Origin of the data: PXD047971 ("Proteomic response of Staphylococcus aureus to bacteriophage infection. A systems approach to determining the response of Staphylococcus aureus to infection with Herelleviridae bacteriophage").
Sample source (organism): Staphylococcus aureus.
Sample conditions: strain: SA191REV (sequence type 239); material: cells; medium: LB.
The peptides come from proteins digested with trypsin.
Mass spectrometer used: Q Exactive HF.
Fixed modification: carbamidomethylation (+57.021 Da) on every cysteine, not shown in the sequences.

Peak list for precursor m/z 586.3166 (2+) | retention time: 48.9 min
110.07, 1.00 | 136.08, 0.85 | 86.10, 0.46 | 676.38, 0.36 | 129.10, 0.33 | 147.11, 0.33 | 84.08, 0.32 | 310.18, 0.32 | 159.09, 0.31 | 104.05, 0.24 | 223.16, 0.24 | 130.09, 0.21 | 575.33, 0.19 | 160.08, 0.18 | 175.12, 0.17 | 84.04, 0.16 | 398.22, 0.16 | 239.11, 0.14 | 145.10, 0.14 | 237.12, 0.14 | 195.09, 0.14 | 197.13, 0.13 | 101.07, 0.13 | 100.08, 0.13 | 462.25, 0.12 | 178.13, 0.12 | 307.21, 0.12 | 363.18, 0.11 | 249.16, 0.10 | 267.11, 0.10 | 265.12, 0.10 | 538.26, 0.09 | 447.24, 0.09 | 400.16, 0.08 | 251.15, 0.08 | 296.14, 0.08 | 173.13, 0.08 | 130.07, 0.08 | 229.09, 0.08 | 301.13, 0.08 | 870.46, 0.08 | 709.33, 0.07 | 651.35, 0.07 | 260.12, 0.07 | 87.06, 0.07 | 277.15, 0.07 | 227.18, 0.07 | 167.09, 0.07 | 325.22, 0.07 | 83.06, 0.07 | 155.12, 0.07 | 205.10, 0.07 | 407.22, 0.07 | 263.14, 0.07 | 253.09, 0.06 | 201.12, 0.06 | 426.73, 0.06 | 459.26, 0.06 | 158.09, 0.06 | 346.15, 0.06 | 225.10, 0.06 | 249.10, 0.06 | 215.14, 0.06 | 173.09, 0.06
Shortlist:
  LSTGHTLVMGR (firm, 99%)
Modified residues: none | Elemental formula: C49H86N16O15S | Backbone bonds with an ion: 8 of 10 | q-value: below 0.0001 | Neutral mass: 1170.619 Da
Labelled peaks:
- immonium L/I, 86.10
- immonium M, 104.05
- immonium H, 110.07
- y1-17, 158.09
- a2, 173.13
- y1, 175.12
- b2, 201.12
- internal TGH, 296.14
- y3-17, 346.15
- y3, 363.18
- y7-18^2+, 398.22
- y7^2+, 407.22
- y8-18^2+, 426.73
- y4, 462.25
- y5, 575.33
- y6, 676.38
- y8, 870.46